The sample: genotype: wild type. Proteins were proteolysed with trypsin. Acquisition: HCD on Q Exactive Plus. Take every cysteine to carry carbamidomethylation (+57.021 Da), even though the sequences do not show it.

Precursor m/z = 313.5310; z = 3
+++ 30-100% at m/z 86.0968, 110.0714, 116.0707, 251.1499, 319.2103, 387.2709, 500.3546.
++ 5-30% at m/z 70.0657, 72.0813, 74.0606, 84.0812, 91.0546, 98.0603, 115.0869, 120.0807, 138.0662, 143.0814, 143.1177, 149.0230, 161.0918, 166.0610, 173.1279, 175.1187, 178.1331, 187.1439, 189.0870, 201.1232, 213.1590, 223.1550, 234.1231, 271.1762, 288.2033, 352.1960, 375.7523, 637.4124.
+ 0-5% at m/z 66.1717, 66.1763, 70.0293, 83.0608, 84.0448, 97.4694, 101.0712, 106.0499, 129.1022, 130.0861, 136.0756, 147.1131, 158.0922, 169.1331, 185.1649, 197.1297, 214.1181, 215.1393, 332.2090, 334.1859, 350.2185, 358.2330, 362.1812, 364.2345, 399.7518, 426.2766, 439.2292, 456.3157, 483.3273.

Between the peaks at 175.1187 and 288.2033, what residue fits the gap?
The step is 113.0846; leucine or isoleucine (L/I) has residue mass 113.0841 and matches it.

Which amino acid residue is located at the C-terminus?
Arginine [R].

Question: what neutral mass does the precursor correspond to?
With 1.00728 as the proton mass, (m/z − 1.00728) × 3 = 937.571 Da.

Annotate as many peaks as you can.
y1: 175.1187
y2: 288.2033
y5: 637.4124
y5 2+: 319.2103
y6 2+: 375.7523
y7 2+: 426.2766
b2: 189.0870
y1-NH3: 158.0922
y2-NH3: 271.1762
a2: 161.0918
internal-IV-CO: 185.1649
internal-TL-CO: 187.1439
internal-TL-H2O: 197.1297
internal-IV: 213.1590
internal-TL: 215.1393
internal-HL-CO: 223.1550
internal-HL: 251.1499
internal-IVH: 350.2185
imm V: 72.0813
imm T: 74.0606
imm L/I: 86.0968
imm H: 110.0714

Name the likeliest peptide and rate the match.
STLIVHLR
Assignment confidence: 90%
Other candidates: STLIHVLR 5%
The peaks leave doubt about the order of one residue pair.

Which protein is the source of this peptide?
Zinc finger protein 334 (Zfp334, A2A4U6), residues 249 to 256.

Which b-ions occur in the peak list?
b2.